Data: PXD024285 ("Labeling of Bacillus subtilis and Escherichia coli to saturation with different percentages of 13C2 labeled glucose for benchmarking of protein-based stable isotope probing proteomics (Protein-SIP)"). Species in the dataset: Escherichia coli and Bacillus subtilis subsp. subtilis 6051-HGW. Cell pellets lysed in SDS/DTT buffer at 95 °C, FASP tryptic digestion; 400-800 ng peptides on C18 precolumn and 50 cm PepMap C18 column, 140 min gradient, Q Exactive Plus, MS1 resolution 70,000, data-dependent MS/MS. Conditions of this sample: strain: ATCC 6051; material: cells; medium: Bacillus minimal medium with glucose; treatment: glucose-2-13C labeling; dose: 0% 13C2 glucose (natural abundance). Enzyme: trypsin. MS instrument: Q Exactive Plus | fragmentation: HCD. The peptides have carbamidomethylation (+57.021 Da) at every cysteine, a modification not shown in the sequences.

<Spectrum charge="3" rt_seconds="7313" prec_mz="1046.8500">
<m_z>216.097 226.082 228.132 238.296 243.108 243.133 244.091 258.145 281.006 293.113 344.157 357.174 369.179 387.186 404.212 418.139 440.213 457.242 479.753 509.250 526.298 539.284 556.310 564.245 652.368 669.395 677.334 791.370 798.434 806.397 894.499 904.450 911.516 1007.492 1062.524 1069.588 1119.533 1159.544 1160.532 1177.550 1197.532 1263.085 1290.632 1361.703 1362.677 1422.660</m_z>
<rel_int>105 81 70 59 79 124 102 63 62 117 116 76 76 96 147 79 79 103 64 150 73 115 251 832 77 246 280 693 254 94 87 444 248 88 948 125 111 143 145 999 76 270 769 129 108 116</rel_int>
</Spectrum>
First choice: LVTNQIELSAYELENMLDGTLNLCQEK
Conf.: 0.99
Elemental formula: C134H220N34O48S2
Calculated mass: 3137.5261 Da
Error: +0.7 ppm
Matched intensity: 85%
Bond coverage: 14 of 26
Protein: Uncharacterized oxidoreductase YcsN (ycsN, P42972)
Residues: 176-202
Annotated peaks: 404.212: y3 | 564.245: y4 | 677.334: y5 | 791.370: y6 | 904.450: y7 | 1062.524: y9 | 1177.550: y10 | 1290.632: y11 | 556.310: b5 | 669.395: b6 | 798.434: b7 | 911.516: b8 | 1069.588: b10 | 1361.703: b12 | 258.145: y2-H2O | 387.186: y3-NH3 | 1159.544: y10-H2O | 1160.532: y10-NH3 | 539.284: b5-NH3 | 652.368: b6-NH3 | 894.499: b8-NH3 | 216.097: int TN | 226.082: int EN-H2O | 228.132: int LN | 243.108: int NQ | 243.133: int IE | 244.091: int EN | 293.113: int YE | 344.157: int TNQ | 357.174: int LEN | 418.139: int CQE | 457.242: int TNQI